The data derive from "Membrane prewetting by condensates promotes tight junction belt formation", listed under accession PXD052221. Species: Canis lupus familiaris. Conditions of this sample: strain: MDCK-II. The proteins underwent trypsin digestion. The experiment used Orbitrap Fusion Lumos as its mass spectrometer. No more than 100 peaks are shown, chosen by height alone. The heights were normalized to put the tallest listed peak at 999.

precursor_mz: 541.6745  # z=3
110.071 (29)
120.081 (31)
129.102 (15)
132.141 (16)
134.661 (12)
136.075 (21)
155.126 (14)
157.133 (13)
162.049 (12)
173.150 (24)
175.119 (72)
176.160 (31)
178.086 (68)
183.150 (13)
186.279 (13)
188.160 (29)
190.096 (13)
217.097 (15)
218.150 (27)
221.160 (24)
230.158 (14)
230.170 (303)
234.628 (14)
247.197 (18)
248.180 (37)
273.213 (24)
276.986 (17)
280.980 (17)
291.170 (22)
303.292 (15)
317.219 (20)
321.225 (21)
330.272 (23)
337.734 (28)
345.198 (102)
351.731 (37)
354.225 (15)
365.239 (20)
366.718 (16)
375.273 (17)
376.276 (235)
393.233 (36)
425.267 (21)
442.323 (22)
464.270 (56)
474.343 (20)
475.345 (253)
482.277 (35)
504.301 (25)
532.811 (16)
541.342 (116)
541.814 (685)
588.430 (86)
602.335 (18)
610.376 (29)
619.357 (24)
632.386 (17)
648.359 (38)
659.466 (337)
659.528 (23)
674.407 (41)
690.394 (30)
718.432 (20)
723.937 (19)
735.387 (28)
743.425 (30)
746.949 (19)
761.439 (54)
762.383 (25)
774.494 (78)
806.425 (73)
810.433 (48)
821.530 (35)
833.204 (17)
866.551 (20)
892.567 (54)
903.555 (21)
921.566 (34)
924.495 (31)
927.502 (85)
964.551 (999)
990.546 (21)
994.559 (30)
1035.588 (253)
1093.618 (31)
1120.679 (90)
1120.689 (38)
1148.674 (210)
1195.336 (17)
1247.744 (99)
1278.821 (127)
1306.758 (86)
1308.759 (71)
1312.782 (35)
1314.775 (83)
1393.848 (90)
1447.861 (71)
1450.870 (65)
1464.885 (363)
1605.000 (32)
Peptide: [TMT6plex]-DK[TMT6plex]FDAIVK[TMT6plex] (prob. 0.99)
Chemical formula: C67[13C]12H130N13[15N]3O19
Error: +0.3 ppm
Backbone bonds with an ion: 7 of 7
Source protein: Carnitine O-palmitoyltransferase 2, mitochondrial (CPT2, A0A8C0PW96)
Order not shown by the fragments: none
Fragment matches: 120.081 -> immonium F | 230.170 -> intact tag | 345.198 -> b1 | 351.731 -> b2 2+ | 376.276 -> y1 | 425.267 -> b3 2+ | 475.345 -> y2 | 588.430 -> y3 | 659.466 -> y4 | 774.494 -> y5 | 821.530 -> a3 | 903.555 -> y6-H2O | 921.566 -> y6 | 964.551 -> b4 | 1035.588 -> b5 | 1120.679 -> a6 | 1148.674 -> b6 | 1247.744 -> b7 | 1278.821 -> y7